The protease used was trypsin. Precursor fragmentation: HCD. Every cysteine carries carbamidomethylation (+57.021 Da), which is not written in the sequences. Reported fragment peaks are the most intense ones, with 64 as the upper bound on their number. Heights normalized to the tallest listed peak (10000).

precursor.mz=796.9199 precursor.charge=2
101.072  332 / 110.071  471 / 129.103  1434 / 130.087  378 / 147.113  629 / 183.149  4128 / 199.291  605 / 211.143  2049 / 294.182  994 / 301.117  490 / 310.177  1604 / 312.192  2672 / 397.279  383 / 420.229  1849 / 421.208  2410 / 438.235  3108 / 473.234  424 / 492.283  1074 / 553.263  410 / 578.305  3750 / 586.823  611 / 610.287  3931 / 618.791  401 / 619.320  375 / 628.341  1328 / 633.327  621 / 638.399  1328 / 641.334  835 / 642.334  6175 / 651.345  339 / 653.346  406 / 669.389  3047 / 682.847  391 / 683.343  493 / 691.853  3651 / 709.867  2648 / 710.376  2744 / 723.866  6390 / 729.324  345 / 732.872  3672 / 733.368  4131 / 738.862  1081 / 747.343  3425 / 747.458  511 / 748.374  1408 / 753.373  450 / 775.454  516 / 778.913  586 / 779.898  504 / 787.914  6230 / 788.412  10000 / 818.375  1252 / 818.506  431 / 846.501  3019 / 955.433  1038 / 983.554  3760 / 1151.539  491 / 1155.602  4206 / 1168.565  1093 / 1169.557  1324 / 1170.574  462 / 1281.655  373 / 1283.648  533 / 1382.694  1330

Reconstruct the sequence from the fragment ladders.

At charge 2+, a precursor m/z of 796.9199 gives a neutral mass of 1591.825 Da.

y ladder from the C-terminus, baseline water + proton = 19.018:
y1 147.113: +128.095 = K
y2 310.177: +163.064 = Y
y3 438.235: +128.058 = Q
y4 553.263: +115.028 = D
y5 610.287: +57.024 = G
y6 747.343: +137.056 = H
y7 818.375: +71.032 = A
y8 955.433: +137.058 = H
y10 1168.565: +213.132 = a gap consistent with G + R
y11 1281.655: +113.090 = L/I
y12 1382.694: +101.039 = T
Difference between MH+ and the last y ion: 210.14 = a gap consistent with L/I + P

For the b series, read from the N-terminus and start from a proton (1.007):
b2 211.143: +210.136 = a gap consistent with L/I + P
b3 312.192: +101.049 = T
b ion 638.399: +326.207 = residues left unassigned
b ion 775.454: +137.055 = H
b ion 846.501: +71.047 = A
b ion 983.554: +137.053 = H
b ion 1155.602: +172.048 = a gap consistent with D + G
b ion 1283.648: +128.046 = Q
From the last b ion to the whole peptide (MH+, less water): 291.17 = a gap consistent with K + Y

Sequence with mass gaps: [210.136]TL[213.132]HAHGDQYK. I and L are not distinguished.

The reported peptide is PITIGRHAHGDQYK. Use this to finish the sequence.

- PI: calculated 210.137, observed 210.136
- GR: calculated 213.123, observed 213.132
Peptide mass: 1591.822 Da (calculated).

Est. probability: 99%
What each peak is: 101.072: imm(Q), 110.071: imm(H), 129.103: y1-H2O+, 130.087: y1-NH3+, 147.113: y1+, 183.149: a2+, 211.143: b2+, 294.182: b3-H2O+, 301.117: internal GDQ, 310.177: y2+, 312.192: b3+, 421.208: y3-NH3+, 438.235: y3+, 492.283: b9++, 553.263: y4+, 578.305: b11++, 610.287: y5+, 633.327: b12-H2O++, 638.399: b6+, 641.334: y11++, 642.334: b12++, 682.847: y12-H2O++, 683.343: y12-NH3++, 691.853: y12++, 723.866: b13++, 729.324: y6-H2O+, 747.343: y6+, 747.458: a7+, 775.454: b7+, 787.914: prec-H2O++, 788.412: prec-NH3++, 818.375: y7+, 818.506: a8+, 846.501: b8+, 955.433: y8+, 983.554: b9+, 1151.539: y10-NH3+, 1155.602: b11+, 1168.565: y10+, 1281.655: y11+, 1283.648: b12+, 1382.694: y12+